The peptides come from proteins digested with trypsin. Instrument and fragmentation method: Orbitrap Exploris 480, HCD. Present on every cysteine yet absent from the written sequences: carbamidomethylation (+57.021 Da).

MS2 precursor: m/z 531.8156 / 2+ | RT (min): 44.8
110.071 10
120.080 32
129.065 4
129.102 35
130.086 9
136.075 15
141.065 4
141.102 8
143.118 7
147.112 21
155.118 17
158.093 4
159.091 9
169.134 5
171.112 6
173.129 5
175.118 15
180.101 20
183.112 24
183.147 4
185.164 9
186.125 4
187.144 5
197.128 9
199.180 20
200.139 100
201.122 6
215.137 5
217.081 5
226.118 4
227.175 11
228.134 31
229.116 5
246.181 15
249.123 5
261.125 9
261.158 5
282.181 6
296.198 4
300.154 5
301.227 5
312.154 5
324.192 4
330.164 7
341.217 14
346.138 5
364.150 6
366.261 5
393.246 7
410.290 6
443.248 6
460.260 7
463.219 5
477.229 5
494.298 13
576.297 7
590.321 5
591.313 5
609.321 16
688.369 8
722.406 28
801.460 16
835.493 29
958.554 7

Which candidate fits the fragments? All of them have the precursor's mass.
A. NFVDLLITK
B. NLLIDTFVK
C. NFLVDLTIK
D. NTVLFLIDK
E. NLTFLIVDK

Choice B (NLLIDTFVK).

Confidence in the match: near certain
Peaks accounted for:
120.08	immonium F
129.10	y1-18
130.09	y1-17
147.11	y1
199.18	internal LL-28
200.14	a2
201.12	internal ID-28
217.08	internal DT
227.18	internal LL
228.13	b2
229.12	internal ID
246.18	y2
249.12	internal TF
312.15	internal IDT-18
324.19	b3-17
330.16	internal IDT
341.22	b3
346.14	internal DTF-18
364.15	internal DTF
393.25	y3
443.25	internal LIDT
463.22	internal DTFV
477.23	internal IDTF
494.30	y4
591.31	y5-18
609.32	y5
722.41	y6
835.49	y7